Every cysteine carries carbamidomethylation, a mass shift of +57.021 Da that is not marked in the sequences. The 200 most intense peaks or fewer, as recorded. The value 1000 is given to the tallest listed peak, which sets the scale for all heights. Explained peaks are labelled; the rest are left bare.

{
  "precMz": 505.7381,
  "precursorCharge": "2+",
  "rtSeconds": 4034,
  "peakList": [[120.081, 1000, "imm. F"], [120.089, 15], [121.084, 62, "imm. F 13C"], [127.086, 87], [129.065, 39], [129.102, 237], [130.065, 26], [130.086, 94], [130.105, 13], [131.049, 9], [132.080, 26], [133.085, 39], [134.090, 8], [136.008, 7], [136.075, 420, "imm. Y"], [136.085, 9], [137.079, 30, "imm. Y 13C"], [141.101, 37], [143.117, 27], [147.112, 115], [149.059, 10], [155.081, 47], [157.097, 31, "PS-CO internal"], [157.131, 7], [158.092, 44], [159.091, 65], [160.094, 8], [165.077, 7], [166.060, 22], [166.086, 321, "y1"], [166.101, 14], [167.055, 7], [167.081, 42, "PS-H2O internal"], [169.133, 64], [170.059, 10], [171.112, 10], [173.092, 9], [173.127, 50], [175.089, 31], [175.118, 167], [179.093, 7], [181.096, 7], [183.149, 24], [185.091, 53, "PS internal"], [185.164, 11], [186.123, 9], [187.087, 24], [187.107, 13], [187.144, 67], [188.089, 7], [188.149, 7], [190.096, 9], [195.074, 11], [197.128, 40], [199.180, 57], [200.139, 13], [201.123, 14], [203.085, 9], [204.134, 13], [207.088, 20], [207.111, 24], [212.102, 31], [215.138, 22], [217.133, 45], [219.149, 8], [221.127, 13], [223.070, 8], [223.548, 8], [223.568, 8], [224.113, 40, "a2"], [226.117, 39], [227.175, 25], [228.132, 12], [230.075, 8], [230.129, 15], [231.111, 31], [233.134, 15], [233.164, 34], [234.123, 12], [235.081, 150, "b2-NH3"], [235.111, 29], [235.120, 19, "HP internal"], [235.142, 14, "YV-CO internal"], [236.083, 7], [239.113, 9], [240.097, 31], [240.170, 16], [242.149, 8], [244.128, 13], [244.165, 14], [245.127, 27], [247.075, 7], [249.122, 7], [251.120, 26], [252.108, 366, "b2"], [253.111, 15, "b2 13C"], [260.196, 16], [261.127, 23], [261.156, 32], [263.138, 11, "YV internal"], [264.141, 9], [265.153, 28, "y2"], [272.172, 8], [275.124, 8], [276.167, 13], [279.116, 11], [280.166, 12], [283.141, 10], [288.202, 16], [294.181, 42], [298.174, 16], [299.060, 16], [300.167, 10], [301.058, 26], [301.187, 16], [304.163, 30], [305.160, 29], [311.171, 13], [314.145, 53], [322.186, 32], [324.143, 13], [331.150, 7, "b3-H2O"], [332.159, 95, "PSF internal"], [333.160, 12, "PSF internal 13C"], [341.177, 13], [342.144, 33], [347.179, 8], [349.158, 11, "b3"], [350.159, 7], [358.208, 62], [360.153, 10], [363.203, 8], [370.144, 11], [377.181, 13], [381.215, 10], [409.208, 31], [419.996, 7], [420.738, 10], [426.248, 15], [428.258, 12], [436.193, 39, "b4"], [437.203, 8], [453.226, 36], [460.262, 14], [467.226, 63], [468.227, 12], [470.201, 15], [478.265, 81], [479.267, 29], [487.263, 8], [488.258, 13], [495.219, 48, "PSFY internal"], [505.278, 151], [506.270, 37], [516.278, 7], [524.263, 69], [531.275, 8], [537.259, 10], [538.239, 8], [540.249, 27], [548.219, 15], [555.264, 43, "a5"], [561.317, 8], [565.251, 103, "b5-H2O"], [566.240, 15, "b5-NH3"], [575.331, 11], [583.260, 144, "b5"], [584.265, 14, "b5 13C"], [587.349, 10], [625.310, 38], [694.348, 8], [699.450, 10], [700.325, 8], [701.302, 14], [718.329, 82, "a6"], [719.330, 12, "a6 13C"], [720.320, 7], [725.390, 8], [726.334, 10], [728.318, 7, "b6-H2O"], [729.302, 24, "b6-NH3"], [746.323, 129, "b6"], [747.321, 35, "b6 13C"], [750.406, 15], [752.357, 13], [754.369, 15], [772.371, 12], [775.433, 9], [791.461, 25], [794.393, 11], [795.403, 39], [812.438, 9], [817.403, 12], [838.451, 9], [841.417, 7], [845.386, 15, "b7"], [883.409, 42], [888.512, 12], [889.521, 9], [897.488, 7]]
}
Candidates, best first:
1. NHPSFYVF (95%)
Mods: none; Formula: C50H63N11O12; Monoisotopic mass: 1009.4658 Da; Precursor error: -4.1 ppm; Peptide ends: one end was not made by the enzyme; Order not fixed by the main ion series: N1-H2

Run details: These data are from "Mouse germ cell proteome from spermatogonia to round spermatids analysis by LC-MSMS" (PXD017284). The sample derives from Mus musculus. Sample conditions: material: male germ cells; fraction: fraction 5. Proteins were subjected to digestion with trypsin. Note that the data were acquired on Q Exactive HF with HCD fragmentation.